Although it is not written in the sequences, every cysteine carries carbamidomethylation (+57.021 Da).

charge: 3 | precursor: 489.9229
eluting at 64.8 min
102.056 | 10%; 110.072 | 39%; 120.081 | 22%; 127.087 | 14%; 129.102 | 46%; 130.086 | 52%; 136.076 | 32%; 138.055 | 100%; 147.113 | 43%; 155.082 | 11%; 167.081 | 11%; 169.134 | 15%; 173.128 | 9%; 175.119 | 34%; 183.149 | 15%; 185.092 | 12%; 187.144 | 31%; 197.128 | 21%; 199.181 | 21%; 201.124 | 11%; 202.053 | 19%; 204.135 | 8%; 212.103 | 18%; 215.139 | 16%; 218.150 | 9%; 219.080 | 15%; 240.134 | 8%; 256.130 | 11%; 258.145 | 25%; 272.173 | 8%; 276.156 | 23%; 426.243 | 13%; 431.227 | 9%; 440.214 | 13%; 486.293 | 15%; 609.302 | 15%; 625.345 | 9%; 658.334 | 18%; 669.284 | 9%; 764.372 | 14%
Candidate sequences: {"AM[Oxidation]PSLTHVEPIEK": "strong"}
Formula: C64H106N16O21S | Error: +2.0 ppm | Bond coverage: 4 of 12 | Protein: Isoform b of Beta-lactamase-like protein 2 homolog (Y53F4B.39, Q95Q18-2) | Protein positions: 34-46 | Species: Caenorhabditis elegans | Precursor neutral mass: 1466.747 Da | Order not fixed by the main ion series: A1-M2, P3-E9, P10-I11
Fragment ions: 102.06 (imm(E)), 110.07 (imm(H)), 129.10 (y1-H2O), 130.09 (y1-NH3), 147.11 (y1), 155.08 (b2-CH4SO), 219.08 (b2), 258.15 (y2-H2O), 276.16 (y2), 486.29 (y4), 625.35 (y11 2+)

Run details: The study's record names Caenorhabditis elegans and Homo sapiens. Enzyme: trypsin. Which instrument and fragmentation? Q Exactive HF and HCD.